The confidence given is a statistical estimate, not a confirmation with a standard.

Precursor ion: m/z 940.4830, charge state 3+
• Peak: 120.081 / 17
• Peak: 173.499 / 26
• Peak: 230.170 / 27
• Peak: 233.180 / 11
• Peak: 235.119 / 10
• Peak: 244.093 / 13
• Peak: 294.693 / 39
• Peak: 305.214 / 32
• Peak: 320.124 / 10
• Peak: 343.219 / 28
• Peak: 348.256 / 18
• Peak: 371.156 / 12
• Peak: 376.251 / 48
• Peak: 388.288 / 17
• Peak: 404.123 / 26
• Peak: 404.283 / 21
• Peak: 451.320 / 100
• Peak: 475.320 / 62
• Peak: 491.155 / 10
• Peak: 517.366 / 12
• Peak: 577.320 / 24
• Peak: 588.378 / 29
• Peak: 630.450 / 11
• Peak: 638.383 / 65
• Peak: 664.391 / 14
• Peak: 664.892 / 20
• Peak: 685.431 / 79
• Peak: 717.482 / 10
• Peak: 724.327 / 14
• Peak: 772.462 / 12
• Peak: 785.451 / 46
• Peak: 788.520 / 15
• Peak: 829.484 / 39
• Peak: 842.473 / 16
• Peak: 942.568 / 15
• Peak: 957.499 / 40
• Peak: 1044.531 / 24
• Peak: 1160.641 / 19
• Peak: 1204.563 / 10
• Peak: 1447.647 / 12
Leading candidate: [+304.2071]-AVYFGDSC[+57.0215]QDVLSMLGSPHK[+304.2071]
Assignment confidence: confident, 99%
Alternative assignments: none close
Modified residues: a TMTpro tag on the N-terminus, carbamidomethylation on C8 and a TMTpro tag on K20; Calculated mass: 2818.4279 Da; Precursor mass error: -0.3 ppm; Bonds covered: 16 of 19; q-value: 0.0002; Source protein: Phagosome assembly factor 1 (Phaf1, O08654); Location: 238-257; Measured neutral mass: 2818.427 Da; Residues the ladder does not order: Q9-D10, V11-L12, S13-M14
Explained peaks: y1 (451.320) | y3 (685.431) | b3 (638.383) | b2 (475.320) | b1 (376.251) | b4 (785.451) | b6 (957.499) | y5 (829.484) | y2^2 (294.693) | intact tag (305.214) | y2 (588.378) | y3^2 (343.219) | internal-C[+57.0215]QD (404.123) | b7 (1044.531) | y8 (1160.641) | a1 (348.256) | imm(F) (120.081) | b5 (842.473) | y6 (942.568) | internal-QD (244.093) | b10 (1447.647) | y4 (772.462) | b8 (1204.563) | internal-DSC[+57.0215]Q (491.155) | internal-PH (235.119) | internal-FGD (320.124)

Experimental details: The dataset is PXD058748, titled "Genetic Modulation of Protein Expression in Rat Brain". The sample material stems from Rattus norvegicus. The protease here was trypsin. Peptides were fragmented with HCD and the spectra were recorded on Orbitrap Fusion.